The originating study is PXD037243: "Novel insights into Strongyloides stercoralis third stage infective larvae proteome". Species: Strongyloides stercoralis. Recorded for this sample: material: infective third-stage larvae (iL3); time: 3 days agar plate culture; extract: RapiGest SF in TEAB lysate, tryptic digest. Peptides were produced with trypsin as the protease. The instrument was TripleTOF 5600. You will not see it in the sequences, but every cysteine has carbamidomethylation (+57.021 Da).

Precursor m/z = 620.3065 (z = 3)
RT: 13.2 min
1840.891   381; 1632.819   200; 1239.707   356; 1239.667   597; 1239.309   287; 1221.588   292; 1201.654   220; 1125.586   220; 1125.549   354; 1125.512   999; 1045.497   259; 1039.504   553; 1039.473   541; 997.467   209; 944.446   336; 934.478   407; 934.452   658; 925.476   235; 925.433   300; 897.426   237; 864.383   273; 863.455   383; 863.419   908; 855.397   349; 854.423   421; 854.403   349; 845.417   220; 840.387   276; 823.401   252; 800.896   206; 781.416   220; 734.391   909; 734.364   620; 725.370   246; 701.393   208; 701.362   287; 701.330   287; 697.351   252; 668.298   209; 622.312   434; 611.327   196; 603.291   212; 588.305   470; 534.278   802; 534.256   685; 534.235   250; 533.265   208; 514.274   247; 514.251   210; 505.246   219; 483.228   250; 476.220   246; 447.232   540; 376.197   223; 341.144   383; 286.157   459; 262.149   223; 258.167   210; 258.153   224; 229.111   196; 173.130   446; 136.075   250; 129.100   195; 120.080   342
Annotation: 262.15 is y2 +SR; 376.20 is y3 +N; 447.23 is y4 +A; 534.26 is y5 +S; 734.39 is y7 +IS; 863.42 is y8 +E; 934.45 is y9 +A; 286.16 is b2 +VW; 514.27 is b4 +LD; 611.33 is b5 +P; 725.37 is b6 +N; 854.40 is b7 +E; 925.43 is b8 +A; 1125.51 is b10 +AE; 603.29 is y6-H2O; 845.42 is y8-H2O; 1221.59 is b11-NH3; 341.14 is PNE internal
Peptide call: VWLDPNEAAEISSANSR - 0.99
PTMs: none
Theoretical neutral mass: 1857.8857 Da
Explained intensity: 36%
Backbone bonds with an ion: 12 of 16
Measured neutral mass: 1857.898 Da